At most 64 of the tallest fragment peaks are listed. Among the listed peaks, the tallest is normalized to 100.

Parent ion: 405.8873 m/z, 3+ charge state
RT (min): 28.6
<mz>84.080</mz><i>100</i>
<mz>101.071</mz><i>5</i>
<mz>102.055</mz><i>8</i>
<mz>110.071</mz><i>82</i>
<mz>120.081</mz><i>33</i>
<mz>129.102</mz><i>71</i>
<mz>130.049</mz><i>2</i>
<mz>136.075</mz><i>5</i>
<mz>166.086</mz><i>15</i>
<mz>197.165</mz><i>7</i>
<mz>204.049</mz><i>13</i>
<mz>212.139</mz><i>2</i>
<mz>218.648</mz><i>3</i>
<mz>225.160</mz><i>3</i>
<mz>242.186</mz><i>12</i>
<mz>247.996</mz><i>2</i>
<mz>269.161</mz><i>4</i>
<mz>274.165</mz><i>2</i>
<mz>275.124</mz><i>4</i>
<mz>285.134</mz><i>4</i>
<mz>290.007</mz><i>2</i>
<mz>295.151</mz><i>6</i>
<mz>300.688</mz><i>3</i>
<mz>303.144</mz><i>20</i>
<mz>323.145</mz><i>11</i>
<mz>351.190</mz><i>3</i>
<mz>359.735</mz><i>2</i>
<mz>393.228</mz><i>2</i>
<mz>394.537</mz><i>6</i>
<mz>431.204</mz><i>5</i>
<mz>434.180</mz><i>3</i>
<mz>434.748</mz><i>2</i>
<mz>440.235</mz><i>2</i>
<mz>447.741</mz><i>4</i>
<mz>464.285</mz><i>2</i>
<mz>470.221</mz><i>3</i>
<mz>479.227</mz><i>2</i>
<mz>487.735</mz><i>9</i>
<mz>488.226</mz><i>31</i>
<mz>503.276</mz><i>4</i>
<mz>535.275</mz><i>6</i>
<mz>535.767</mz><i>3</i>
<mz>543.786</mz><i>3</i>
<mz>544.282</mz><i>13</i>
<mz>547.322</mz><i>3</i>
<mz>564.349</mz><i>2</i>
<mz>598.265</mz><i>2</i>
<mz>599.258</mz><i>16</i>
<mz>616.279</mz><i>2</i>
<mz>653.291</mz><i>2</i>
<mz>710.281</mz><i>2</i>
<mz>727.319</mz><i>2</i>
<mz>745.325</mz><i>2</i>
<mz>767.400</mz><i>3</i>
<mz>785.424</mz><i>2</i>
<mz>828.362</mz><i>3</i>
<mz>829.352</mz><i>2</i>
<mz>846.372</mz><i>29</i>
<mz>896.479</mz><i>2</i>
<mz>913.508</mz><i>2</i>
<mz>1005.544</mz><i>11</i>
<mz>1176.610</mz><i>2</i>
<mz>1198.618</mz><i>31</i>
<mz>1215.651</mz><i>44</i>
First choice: KLKTEQGGAHF
Certainty: 99%
Formula: C54H86N16O16
Calculated monoisotopic mass: 1214.6408 Da
Precursor error: -0.6 ppm
Protein match: X-ray repair cross-complementing protein 5 (XRCC5, P13010)
Position in protein: 566-576
Protein's organism: Homo sapiens
Observed mass: 1214.640 Da
Residues the ladder does not order: G8-A9
Ion assignments: 84.080 [K-NH3 immonium] | 101.071 [Q immonium] | 102.055 [E immonium] | 110.071 [H immonium] | 120.081 [F immonium] | 166.086 [y1] | 225.160 [b2-NH3] | 242.186 [b2] | 285.134 [y2-H2O] | 300.688 [b5²⁺] | 303.144 [y2] | 323.145 [GGAH internal] | 393.228 [b7²⁺] | 431.204 [y4] | 479.227 [y9-NH3²⁺] | 487.735 [y9²⁺] | 488.226 [y5] | 535.275 [y10-H2O²⁺] | 535.767 [y10-NH3²⁺] | 544.282 [y10²⁺] | 599.258 [y6-NH3] | 616.279 [y6] | 727.319 [y7-H2O] | 745.325 [y7] | 828.362 [y8-H2O] | 829.352 [y8-NH3] | 846.372 [y8] | 896.479 [b9-NH3] | 913.508 [b9] | 1215.651 [p]

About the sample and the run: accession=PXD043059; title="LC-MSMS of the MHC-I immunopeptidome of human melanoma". Organism(s): Homo sapiens. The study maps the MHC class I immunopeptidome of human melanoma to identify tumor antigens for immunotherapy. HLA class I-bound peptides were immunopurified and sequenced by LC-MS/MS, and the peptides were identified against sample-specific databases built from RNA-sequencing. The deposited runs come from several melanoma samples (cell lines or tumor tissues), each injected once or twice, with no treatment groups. The sample: extract: MHC class I immunoprecipitated peptides. Keep in mind that nobody digested this sample with a protease before measuring it. MS/MS acquired on orbitrap.